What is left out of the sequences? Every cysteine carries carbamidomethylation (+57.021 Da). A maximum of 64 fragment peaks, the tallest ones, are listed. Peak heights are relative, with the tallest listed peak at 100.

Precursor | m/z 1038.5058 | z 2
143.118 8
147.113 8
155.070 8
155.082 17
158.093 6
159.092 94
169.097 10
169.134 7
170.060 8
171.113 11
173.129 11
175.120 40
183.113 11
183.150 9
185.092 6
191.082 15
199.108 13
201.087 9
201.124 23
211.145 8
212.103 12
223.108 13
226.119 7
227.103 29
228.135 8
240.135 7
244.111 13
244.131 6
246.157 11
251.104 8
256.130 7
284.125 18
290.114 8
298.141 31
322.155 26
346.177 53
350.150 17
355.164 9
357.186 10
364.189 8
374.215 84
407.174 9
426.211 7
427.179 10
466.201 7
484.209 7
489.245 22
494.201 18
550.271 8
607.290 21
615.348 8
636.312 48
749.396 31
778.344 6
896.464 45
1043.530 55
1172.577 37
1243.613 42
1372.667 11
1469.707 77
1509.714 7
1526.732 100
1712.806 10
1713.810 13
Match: ISYWGPEAEFFIFDQAR
Probability: 99%
Mods: none
Precursor error: +8.7 ppm
Protein: Glutamine synthetase (glnA, A0A0K2G9R8)
Protein positions: 124-140
Taxon: Nitrospira moscoviensis
Specificity: one end was not made by the enzyme
Order not fixed by the main ion series: I1-S2
Peak labels:
| m/z | ion |
|---|---|
| 1526.732 | y13+ |
| 159.092 | immonium W |
| 374.215 | y3+ |
| 1469.707 | y12+ |
| 1043.530 | y8+ |
| 346.177 | b3-H2O+ |
| 636.312 | y5+ |
| 896.464 | y7+ |
| 1243.613 | y10+ |
| 175.120 | y1+ |
| 1172.577 | y9+ |
| 298.141 | int. PEA |
| 749.396 | y6+ |
| 227.103 | int. PE |
| 322.155 | int. YW-CO |
| 201.124 | b2+ |
| 489.245 | y4+ |
| 607.290 | b5+ |
| 284.125 | int. GPE |
| 494.201 | int. SYWG |
| 155.082 | int. GP |
| 350.150 | int. YW |
| 223.108 | int. SY-CO |
| 199.108 | int. PE-CO |
| 1713.810 | y14+ iso1 |
| 183.113 | b2-H2O+ |
| 1372.667 | y11+ |
| 246.157 | y2+ |
| 173.129 | a2+ |
| 1712.806 | y14+ |
| 357.186 | y3-NH3+ |
| 355.164 | int. GPEA |
| 407.174 | int. YWG |
| 201.087 | int. EA |
| 364.189 | b3+ |
| 550.271 | b4+ |
| 251.104 | int. SY |
| 1509.714 | y13-NH3+ |
| 158.093 | y1-NH3+ |

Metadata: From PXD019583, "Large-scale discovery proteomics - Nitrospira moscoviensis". Taxonomy: Nitrospira moscoviensis. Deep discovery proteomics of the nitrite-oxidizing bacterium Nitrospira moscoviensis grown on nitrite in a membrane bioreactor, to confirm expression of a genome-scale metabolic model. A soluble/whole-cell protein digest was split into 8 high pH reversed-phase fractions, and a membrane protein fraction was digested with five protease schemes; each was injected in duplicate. Sample conditions: strain: M-1; genome: NZ_CP011801.1; material: cells; medium: NOB mineral salts medium with nitrite; setting: membrane bioreactor, steady state; extract: membrane protein fraction (DDM solubilised). Enzyme: trypsin. Measurements were performed with Q Exactive as the instrument.